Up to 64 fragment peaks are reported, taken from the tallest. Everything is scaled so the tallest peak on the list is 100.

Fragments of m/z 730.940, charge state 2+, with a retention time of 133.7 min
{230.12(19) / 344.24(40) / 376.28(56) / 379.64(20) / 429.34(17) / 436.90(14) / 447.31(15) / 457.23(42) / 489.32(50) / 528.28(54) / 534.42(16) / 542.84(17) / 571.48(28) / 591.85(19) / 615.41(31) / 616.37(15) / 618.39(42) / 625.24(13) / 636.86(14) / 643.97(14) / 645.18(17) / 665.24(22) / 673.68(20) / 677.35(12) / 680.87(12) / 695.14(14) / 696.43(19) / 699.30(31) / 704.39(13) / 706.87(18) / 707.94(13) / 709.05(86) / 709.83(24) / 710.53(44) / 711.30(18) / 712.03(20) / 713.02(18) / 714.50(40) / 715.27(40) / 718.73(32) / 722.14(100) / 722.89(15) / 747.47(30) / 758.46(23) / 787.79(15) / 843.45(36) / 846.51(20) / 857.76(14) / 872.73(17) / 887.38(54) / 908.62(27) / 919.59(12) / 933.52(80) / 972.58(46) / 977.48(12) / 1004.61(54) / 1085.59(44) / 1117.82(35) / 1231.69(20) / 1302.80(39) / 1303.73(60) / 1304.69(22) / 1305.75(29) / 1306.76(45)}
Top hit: [+229.1629]-NLASVEELK[+229.1629], 0.99
Calculated monoisotopic mass: 1459.8652 Da; Bonds covered: 8 of 8; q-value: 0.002; Protein: Pyruvate dehydrogenase E1 component subunit alpha, somatic form, mitochondrial (Pdha1, P35486); Taxon: Mus musculus; Observed mass: 1459.865 Da; Cleavage: one end was not made by the enzyme; Stretches of unproven order: none
Assignments:
  344.24 b1
  376.28 y1
  429.34 a2
  457.23 b2
  489.32 y2
  528.28 b3
  615.41 b4
  616.37 b4 isotope
  618.39 y3
  696.43 b5-H2O
  714.50 b5
  722.14 prec-H2O^2
  747.47 y4
  843.45 b6
  846.51 y5
  933.52 y6
  972.58 b7
  1004.61 y7
  1085.59 b8
  1117.82 y8

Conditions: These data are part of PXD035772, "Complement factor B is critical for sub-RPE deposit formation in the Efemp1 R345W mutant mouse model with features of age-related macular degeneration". Source organism: Mus musculus. Enzymatic digestion was performed using trypsin. For these measurements the instrument was Orbitrap Fusion Lumos and fragmentation was done by CID. Expect fragment mass errors of up to 0.5 m/z.